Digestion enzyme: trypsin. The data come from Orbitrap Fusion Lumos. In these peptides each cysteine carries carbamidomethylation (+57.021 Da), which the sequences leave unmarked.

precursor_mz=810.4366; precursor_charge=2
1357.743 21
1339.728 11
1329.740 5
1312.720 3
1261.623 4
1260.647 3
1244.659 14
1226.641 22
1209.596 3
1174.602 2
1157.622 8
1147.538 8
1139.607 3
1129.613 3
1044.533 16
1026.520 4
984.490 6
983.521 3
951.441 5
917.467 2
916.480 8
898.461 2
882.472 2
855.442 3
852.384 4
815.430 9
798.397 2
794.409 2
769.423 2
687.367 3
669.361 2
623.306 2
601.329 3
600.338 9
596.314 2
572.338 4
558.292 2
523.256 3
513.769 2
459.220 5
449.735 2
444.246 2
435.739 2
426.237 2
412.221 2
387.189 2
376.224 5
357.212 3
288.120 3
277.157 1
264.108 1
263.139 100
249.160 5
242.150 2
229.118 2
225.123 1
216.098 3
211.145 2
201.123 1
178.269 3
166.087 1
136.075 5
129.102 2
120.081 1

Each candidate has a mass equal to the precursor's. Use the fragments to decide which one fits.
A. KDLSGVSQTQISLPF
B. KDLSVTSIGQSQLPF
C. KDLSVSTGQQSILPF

It is A, KDLSGVSQTQISLPF. Per candidate, the matched b and y ions number 13 for A, 7 for B and 9 for C.

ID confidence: 99%
Assigned peaks: 120.081 imm(F); 166.087 y1; 201.123 internal-LS; 211.145 internal-LP; 216.098 internal-SQ; 229.118 internal-DL; 242.150 internal-QI; 263.139 y2; 357.212 b3; 376.224 y3; 426.237 b4-H2O; 444.246 b4; 449.735 b9-H2O^2; 513.769 b10-H2O^2; 572.338 a6; 600.338 b6; 669.361 b7-H2O; 687.367 b7; 798.397 b8-NH3; 815.430 b8; 898.461 b9-H2O; 916.480 b9; 1026.520 b10-H2O; 1044.533 b10; 1139.607 b11-H2O; 1157.622 b11; 1226.641 b12-H2O; 1244.659 b12; 1329.740 a13; 1339.728 b13-H2O; 1357.743 b13